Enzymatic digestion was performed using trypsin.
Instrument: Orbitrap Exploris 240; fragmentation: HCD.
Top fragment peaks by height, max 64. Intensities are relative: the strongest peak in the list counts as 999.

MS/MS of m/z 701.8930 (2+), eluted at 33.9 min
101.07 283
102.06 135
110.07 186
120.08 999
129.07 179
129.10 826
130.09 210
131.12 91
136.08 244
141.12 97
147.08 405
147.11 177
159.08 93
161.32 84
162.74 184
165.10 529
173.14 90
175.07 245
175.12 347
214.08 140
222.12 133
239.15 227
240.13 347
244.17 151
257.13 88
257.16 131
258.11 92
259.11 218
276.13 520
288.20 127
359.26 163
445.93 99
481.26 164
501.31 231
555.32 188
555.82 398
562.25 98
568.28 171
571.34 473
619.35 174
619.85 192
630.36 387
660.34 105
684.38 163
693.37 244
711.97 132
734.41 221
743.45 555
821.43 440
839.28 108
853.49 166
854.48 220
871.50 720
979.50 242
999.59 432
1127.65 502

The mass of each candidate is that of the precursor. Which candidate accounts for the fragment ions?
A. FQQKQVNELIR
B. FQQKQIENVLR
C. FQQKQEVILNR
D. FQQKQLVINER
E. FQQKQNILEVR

Answer: B

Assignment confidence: confident, 99%
Explained peaks: 101.07: Q immonium, 102.06: E immonium, 120.08: F immonium, 175.12: y1, 257.13: QQ internal, 257.16: QK internal, 259.11: b2-NH3, 276.13: b2, 288.20: y2, 501.31: y4, 555.32: y9-H2O(2+), 555.82: y9-NH3(2+), 619.35: y10-H2O(2+), 619.85: y10-NH3(2+), 630.36: y5, 660.34: b5, 693.37: prec-NH3(2+), 743.45: y6, 853.49: y7-H2O, 854.48: y7-NH3, 871.50: y7, 999.59: y8, 1127.65: y9